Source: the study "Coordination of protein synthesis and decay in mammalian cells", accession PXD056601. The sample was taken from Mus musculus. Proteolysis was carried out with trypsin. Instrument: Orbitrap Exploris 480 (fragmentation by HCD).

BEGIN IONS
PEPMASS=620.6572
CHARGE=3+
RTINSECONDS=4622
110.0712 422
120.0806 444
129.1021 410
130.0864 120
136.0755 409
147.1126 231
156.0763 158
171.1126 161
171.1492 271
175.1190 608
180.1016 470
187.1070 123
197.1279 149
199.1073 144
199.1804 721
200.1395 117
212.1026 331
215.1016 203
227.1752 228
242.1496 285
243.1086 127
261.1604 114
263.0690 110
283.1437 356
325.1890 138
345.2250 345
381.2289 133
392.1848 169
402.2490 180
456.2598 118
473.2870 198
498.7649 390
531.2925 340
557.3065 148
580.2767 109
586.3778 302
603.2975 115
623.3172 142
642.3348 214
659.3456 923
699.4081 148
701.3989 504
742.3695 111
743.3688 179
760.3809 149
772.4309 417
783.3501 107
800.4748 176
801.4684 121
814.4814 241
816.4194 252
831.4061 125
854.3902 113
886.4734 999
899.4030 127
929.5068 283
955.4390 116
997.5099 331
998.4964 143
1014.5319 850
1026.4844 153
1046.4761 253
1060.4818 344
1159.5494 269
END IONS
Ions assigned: 175.1190 [y1 +R] | 345.2250 [y3 +GI] | 473.2870 [y4 +Q] | 586.3778 [y5 +L] | 701.3989 [y6 +D] | 814.4814 [y7 +L] | 831.4061 [y15++] | 557.3065 [b5] | 743.3688 [b7 +GE] | 1046.4761 [b10 +SSE] | 1159.5494 [b11 +L] | 580.2767 [b11++] | 456.2598 [y4-NH3] | 171.1492 [a2]
Peptide: VVSRN(deam)GESSELDLQGIR (prob. 0.90)
Modifications: deamidation on N5
Elemental formula: C76H130N24O30
Error: +6.1 ppm
Protein: Protein canopy homolog 2 (Cnpy2, Q9QXT0)
Protein positions: 108-124
Organism: Mus musculus
Order taken from the database: S3-N5, G6-E7, S8-E10, G15-I16